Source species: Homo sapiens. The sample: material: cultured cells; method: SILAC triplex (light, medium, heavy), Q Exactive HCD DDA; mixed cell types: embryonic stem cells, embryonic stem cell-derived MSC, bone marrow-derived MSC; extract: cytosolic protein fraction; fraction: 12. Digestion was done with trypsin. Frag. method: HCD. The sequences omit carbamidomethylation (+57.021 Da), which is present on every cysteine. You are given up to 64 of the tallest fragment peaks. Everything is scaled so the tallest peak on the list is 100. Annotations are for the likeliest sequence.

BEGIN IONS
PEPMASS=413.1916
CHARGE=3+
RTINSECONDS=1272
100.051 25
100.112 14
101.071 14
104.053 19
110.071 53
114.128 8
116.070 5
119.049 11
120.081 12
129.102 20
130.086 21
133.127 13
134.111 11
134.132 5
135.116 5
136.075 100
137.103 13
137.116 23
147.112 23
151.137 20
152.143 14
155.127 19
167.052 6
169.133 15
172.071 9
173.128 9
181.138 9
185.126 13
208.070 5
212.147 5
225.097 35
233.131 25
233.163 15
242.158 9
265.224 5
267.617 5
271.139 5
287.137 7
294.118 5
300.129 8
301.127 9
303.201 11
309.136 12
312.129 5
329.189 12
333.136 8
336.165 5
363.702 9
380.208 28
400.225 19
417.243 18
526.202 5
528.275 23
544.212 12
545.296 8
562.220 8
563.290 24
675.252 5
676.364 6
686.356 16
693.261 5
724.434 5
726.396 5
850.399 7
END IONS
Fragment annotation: y1 +K (147.11) | y3 +GV (303.20) | y4 +N (417.24) | y5 +Q (545.30) | y8 +SSM (850.40) | b5 (562.22) | b6 +M (693.26) | y1-H2O (129.10) | y1-NH3 (130.09) | y5-NH3 (528.28) | b5-H2O (544.21) | b6-H2O (675.25) | internal NGV (271.14) | internal SHS-H2O (294.12) | internal QNG (300.13) | internal SHS (312.13) | Q immonium (101.07) | M immonium (104.05) | H immonium (110.07) | Y immonium (136.08)
ID: YSHSSMQNGVK
Probability correct: 99%
Formula: C51H80N16O18S; Error: -2.2 ppm; Bond coverage: 6 of 10; Taxon: Homo sapiens; Neutral mass: 1236.553 Da